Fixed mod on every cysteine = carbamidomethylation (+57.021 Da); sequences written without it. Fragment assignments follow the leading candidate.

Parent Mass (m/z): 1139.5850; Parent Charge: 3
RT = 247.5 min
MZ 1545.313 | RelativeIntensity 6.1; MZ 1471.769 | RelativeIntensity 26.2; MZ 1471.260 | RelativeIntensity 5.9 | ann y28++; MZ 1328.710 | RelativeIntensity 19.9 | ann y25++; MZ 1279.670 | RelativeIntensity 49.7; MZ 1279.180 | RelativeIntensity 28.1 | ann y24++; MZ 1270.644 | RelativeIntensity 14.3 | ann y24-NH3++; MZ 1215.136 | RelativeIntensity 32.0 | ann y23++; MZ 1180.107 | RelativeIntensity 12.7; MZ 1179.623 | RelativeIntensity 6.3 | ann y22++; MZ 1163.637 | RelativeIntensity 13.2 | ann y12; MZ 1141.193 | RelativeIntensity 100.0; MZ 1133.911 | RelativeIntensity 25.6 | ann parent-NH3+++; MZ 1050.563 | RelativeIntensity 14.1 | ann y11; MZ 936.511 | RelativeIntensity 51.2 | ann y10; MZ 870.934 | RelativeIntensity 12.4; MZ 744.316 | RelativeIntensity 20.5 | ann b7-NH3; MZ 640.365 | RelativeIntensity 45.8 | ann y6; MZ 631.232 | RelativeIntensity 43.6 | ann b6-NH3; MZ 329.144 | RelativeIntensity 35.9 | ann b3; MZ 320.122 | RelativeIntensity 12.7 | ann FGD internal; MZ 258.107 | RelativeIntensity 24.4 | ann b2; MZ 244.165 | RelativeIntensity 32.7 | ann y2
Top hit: QEAFGDLVQASFYEAIVEQKLNPAGAPAVEPK
Confidence in the match: fairly high
Bond coverage: 12 of 31
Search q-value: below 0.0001
Protein's organism: Pseudomonas putida
Stretches of unproven order: Q1-E2, G5-L7, S11-K20, P23-A26, P27-E30, P31-K32

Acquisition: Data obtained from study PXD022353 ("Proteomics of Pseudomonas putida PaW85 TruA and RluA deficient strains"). The analysed material came from Pseudomonas putida KT2440. Recorded for this sample: strain: PaW85 (KT2440 isogenic); material: whole cells; genotype: wild type; medium: M9 glucose + casamino acids; time: mid-log phase. The digesting enzyme was trypsin. Note that the instrument was LTQ Orbitrap XL.